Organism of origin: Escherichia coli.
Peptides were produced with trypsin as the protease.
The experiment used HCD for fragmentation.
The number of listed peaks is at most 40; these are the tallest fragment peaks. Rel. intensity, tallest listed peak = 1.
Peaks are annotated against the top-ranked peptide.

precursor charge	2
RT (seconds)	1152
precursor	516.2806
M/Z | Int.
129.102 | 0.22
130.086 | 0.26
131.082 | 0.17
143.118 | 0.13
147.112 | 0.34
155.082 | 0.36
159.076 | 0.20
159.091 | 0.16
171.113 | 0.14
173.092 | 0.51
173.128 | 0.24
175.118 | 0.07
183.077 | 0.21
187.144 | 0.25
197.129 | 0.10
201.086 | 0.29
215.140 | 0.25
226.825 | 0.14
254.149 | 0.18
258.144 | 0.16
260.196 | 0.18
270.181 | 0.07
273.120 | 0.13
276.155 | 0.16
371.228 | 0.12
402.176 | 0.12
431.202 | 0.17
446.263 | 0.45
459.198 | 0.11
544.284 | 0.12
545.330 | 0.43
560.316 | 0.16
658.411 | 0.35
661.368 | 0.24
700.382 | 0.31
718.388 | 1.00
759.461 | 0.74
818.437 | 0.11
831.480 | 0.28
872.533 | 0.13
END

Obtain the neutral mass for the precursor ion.
From (m/z − 1.00728) × 2 we get 1030.547 Da.

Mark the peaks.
[(147.112, "y1 +K"), (260.196, "y2 +L"), (560.316, "y4 +NW"), (661.368, "y5 +T"), (718.388, "y6 +G"), (831.480, "y7 +L"), (201.086, "b2 +EA"), (129.102, "y1-H2O"), (130.086, "y1-NH3"), (700.382, "y6-H2O"), (183.077, "b2-H2O"), (173.092, "a2"), (131.082, "internal GT-CO"), (143.118, "internal LG-CO"), (159.076, "internal GT"), (171.113, "internal LG"), (273.120, "internal GTN"), (402.176, "internal TNW"), (459.198, "internal GTNW"), (159.091, "immonium W")]

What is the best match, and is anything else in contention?
- EALGTNWLK [0.99]